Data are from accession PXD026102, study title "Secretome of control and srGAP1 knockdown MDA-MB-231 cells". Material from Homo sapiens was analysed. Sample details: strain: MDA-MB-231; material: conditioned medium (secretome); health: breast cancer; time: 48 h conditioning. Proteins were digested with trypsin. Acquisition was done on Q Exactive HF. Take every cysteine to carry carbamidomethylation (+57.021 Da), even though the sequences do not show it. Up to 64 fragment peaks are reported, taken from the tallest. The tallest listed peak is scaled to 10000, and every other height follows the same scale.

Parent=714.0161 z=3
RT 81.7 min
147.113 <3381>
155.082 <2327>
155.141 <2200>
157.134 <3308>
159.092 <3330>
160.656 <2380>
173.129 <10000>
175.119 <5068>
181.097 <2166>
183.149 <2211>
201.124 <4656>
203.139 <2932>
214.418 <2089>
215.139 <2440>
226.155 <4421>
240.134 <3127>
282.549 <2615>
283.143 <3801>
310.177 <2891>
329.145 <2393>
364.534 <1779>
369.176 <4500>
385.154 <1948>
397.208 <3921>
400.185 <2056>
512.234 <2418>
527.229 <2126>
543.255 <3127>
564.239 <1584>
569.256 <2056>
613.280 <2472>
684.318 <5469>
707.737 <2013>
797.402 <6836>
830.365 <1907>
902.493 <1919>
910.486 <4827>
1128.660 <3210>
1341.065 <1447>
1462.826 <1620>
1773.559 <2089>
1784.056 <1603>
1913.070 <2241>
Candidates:
1. (+42.01)-MNPAAEAEFNILLATDSYK	99%
PTMs: acetylation on the N-terminus
Mass error: +3.3 ppm
Share of listed intensity explained: 35%
Cleavages seen: 10 of 18
Observed mass: 2139.026 Da
Order not shown by the fragments: M1-P3, E6-I11
Explained peaks: {"147.113": "y1", "240.134": "int(PAA)", "310.177": "y2", "369.176": "int(PAAE)", "385.154": "b3", "397.208": "y3", "512.234": "y4", "527.229": "b5", "569.256": "int(PAAEAE)", "613.280": "y5", "684.318": "y6", "797.402": "y7", "910.486": "y8"}